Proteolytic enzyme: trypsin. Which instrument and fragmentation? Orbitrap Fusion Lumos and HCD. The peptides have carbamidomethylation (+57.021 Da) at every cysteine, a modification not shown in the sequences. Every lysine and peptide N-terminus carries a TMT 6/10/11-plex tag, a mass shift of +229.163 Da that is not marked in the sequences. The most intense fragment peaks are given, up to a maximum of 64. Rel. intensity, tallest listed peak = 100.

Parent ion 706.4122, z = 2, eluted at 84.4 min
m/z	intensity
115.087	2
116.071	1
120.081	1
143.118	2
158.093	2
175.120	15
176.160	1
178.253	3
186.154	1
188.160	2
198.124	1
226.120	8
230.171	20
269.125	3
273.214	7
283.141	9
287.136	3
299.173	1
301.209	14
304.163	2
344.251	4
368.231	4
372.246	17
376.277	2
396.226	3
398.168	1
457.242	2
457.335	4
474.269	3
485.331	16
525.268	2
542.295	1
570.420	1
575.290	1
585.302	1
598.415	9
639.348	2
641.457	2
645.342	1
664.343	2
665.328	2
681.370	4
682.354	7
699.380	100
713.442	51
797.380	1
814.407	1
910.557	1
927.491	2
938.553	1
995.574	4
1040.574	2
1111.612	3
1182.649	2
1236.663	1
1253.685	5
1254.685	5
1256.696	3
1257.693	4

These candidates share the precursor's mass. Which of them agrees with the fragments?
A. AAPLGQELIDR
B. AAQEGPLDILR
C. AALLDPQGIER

Answer C: AALLDPQGIER.

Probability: 0.99
Marked peaks: y1-17 158.09 | y1 175.12 | internal PQ-28 198.12 | internal PQ 226.12 | whole tag 230.17 | a1 273.21 | internal PQG 283.14 | y2-17 287.14 | internal QGI 299.17 | b1 301.21 | y2 304.16 | a2 344.25 | b2 372.25 | internal PQGI 396.23 | internal DPQG 398.17 | y4-17 457.24 | a3 457.34 | y4 474.27 | b3 485.33 | internal PQGIE 525.27 | a4 570.42 | y5-17 585.30 | b4 598.42 | y6-18 681.37 | y6-17 682.35 | y6 699.38 | b5 713.44 | y7-17 797.38 | y7 814.41 | a7 910.56 | y8 927.49 | b7 938.55 | b8 995.57 | y9 1040.57 | y10 1111.61